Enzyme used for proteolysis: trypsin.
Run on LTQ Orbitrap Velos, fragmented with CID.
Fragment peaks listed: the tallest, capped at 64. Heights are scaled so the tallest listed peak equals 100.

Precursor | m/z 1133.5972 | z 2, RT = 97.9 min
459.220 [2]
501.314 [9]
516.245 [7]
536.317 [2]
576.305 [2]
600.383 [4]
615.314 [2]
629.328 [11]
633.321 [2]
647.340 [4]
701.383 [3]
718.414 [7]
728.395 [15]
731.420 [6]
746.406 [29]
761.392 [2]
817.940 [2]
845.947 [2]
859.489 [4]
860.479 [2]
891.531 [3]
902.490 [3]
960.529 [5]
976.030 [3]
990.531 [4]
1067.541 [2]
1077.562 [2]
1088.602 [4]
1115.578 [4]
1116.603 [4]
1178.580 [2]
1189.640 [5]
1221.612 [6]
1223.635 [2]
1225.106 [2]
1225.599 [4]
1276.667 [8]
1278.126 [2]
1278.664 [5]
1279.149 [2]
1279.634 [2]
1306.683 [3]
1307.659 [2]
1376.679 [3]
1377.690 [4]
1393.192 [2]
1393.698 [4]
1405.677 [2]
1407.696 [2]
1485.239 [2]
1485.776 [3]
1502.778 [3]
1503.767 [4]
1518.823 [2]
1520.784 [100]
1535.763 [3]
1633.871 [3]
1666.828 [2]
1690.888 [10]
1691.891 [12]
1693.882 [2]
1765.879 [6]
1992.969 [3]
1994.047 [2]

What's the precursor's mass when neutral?
2265.180 Da, i.e. (m/z − 1.00728) × 2.

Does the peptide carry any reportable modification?
Yes. The peptide carries the following: deamidation on Q3.

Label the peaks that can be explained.
- 501.314: y4
- 600.383: y5
- 731.420: y6
- 859.489: y7
- 960.529: y8
- 1088.602: y9
- 1189.640: y10
- 1276.667: y11
- 1520.784: y13
- 1633.871: y14
- 1690.888: y15
- 845.947: y15++
- 902.490: y16++
- 976.030: y17++
- 576.305: b5
- 633.321: b6
- 746.406: b7
- 990.531: b9
- 1077.562: b10
- 1306.683: b12
- 1407.696: b13
- 1535.763: b14
- 1666.828: b15
- 1765.879: b16
- 1502.778: y13-H2O
- 1503.767: y13-NH3
- 615.314: b6-H2O
- 728.395: b7-H2O
- 718.414: a7
- 1278.664: a12
- 459.220: int. TQTQ
- 1691.891: y15 13C

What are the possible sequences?
VSQ[Deamidated]FLGLPFSTQTQMVNIVR
P(correct): 0.95

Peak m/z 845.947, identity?
m/z 845.947 is labelled y15++, which refers to the last 15 residues (GLPFSTQTQMVNIVR), charge 2+.